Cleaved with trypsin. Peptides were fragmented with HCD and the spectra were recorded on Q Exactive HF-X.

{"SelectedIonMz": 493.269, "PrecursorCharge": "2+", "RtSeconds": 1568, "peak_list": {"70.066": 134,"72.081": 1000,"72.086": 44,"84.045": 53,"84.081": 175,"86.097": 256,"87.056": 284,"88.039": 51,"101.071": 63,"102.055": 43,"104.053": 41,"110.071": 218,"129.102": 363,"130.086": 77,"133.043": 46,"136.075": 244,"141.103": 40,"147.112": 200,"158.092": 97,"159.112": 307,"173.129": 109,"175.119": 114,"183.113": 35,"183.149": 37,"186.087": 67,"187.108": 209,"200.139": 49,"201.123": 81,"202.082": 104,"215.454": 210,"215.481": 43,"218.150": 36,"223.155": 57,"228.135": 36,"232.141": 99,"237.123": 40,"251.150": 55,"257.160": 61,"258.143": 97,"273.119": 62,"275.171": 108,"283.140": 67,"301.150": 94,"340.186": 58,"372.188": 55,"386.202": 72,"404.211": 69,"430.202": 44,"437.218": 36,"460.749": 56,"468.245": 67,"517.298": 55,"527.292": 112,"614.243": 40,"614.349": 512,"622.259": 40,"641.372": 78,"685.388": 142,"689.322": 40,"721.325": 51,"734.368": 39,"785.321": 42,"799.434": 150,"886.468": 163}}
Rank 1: VSNAPLEQK
Conf.: secure, 99%
Monoisotopic mass: 984.5240 Da
Matched intensity: 70%
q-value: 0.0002
Neutral mass: 984.523 Da
Fragment ions: 70.066 = immonium P, 72.081 = immonium V, 84.045 = immonium E-H2O, 84.081 = immonium K-NH3, 86.097 = immonium L/I, 87.056 = immonium N, 101.071 = immonium Q, 102.055 = immonium E, 129.102 = y(1)-H2O, 130.086 = y(1)-NH3, 147.112 = y(1), 158.092 = int(NA-CO), 159.112 = a(2), 186.087 = int(NA), 187.108 = b(2), 202.082 = int(SN), 257.160 = y(2)-H2O, 258.143 = y(2)-NH3, 273.119 = int(SNA), 275.171 = y(2), 283.140 = b(3)-H2O, 301.150 = b(3), 340.186 = int(PLE), 372.188 = b(4), 386.202 = y(3)-H2O, 404.211 = y(3), 468.245 = int(PLEQ), 517.298 = y(4), 614.349 = y(5), 685.388 = y(6), 799.434 = y(7), 886.468 = y(8)